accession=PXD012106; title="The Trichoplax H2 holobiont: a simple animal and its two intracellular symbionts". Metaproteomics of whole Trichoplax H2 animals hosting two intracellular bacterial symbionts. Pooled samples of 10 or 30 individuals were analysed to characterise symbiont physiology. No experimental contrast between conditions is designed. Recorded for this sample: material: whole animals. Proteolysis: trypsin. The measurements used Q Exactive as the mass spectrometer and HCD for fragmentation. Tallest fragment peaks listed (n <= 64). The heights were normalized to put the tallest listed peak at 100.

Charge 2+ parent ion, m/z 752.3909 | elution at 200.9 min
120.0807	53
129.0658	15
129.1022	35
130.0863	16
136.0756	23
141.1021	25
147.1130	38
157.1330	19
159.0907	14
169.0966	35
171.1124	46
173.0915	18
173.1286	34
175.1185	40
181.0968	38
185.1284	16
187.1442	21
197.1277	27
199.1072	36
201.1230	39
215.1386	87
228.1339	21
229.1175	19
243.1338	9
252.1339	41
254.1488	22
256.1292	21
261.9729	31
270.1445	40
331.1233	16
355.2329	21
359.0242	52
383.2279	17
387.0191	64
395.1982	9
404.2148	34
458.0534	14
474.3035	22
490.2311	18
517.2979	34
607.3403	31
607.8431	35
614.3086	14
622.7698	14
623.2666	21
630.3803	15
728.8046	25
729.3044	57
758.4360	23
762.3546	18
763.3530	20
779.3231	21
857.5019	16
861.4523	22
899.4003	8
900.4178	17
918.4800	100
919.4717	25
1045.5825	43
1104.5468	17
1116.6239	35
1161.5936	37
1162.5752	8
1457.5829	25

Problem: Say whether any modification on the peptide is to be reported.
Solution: Yes, the peptide is modified: carbamidomethylation on C9.

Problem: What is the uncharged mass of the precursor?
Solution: Multiplying (m/z − 1.00728) by 2 gives a neutral mass of 1502.767 Da.

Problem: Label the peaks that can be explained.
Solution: 159.0907 is imm. W | 175.1185 is y1 | 187.1442 is a2 | 197.1277 is b2-18 | 215.1386 is b2 | 254.1488 is b3-18 | 474.3035 is y4 | 861.4523 is y8 | 918.4800 is y9 | 1104.5468 is y10 | 1161.5936 is y11

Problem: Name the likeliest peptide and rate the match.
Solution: LTGAGWGGC[Carbamidomethyl]AVSIVR
Chance of being right: 99%

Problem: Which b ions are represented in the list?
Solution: b2.

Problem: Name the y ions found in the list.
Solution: y1, y4, y8, y9, y10 and y11.